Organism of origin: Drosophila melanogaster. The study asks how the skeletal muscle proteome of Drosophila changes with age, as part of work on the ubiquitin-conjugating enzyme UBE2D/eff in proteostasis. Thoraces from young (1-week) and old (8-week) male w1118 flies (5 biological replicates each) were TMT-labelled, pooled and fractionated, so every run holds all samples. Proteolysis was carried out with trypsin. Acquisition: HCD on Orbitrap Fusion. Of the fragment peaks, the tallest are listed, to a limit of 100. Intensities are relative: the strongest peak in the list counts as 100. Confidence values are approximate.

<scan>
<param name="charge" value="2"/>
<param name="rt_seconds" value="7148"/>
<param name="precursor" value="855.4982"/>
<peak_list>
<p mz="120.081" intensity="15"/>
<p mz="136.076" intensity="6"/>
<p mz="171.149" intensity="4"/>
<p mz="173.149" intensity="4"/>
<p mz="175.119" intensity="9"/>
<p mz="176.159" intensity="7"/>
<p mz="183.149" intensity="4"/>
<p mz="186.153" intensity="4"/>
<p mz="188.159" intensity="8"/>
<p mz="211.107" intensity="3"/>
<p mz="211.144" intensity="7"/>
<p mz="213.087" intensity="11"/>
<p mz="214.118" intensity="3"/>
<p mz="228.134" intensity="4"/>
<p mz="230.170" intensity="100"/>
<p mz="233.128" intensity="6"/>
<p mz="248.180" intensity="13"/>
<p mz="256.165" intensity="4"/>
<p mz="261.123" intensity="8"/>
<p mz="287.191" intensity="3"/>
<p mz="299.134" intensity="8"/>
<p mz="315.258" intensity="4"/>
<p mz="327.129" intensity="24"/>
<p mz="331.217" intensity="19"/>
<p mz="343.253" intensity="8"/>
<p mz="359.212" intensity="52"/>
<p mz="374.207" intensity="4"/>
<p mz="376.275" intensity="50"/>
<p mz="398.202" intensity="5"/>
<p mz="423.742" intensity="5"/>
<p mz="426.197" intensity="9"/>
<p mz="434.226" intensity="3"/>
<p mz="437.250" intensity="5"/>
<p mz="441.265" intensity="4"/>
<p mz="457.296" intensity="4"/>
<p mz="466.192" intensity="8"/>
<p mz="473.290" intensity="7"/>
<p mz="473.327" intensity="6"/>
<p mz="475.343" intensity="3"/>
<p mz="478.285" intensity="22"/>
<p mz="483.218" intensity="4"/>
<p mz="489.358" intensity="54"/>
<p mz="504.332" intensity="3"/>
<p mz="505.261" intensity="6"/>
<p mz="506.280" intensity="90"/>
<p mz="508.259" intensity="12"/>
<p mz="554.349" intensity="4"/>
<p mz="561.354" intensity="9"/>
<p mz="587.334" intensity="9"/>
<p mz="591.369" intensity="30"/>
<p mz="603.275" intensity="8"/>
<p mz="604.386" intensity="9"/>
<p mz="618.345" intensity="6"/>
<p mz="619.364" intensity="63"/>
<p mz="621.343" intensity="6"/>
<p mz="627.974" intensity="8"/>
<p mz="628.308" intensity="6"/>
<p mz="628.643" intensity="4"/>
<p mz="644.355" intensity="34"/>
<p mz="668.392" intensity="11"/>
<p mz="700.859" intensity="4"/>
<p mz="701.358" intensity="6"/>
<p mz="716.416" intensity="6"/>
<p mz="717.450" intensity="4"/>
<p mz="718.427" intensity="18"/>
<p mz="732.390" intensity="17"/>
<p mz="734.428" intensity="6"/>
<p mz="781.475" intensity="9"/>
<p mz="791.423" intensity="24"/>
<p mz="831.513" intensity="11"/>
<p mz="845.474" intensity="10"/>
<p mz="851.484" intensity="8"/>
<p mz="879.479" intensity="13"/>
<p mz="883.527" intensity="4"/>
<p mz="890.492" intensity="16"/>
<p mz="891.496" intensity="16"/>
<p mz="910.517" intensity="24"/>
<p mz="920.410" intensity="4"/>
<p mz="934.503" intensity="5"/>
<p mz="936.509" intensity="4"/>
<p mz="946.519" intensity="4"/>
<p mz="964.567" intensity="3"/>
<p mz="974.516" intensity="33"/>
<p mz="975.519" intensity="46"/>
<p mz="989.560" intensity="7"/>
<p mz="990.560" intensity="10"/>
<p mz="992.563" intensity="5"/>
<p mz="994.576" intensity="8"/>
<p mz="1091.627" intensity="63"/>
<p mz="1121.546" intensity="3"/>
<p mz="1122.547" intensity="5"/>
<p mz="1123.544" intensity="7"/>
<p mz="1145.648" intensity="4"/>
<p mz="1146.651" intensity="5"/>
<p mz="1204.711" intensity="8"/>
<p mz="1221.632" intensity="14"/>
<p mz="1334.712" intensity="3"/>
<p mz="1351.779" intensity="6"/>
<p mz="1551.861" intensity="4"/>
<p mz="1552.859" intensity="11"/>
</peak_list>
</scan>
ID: [TMT6plex]-EFLPYLNDLK[TMT6plex]
Reliability: 0.99
PTMs: a TMT 6/10/11-plex tag on the N-terminus and a TMT 6/10/11-plex tag on K10; Chemical formula: C76[13C]8H130N14[15N]2O21; Calculated mass: 1708.9806 Da; Explained intensity: 55%; Bonds covered: 9 of 9; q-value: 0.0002; Observed mass: 1708.982 Da; Order taken from the database: none
Matched peaks:
ion	m/z
intact tag	230.17
b2	506.28
b3	619.36
y7	1091.63
y2	489.36
b1	359.21
y1	376.28
a3	591.37
a2	478.29
a1	331.22
y4	718.43
imm. F	120.08
b8	1221.63
b5	879.48
y5	831.51
y3	604.39
internal PYLND	603.28
internal PY	261.12
y6	994.58
y8	1204.71
a5	851.48
internal LP	211.14
internal PY-CO	233.13
y9	1351.78
imm. Y	136.08
b4	716.42
b6	992.56
internal LN	228.13
internal LPY	374.21
internal LP-CO	183.15
b9	1334.71
a6	964.57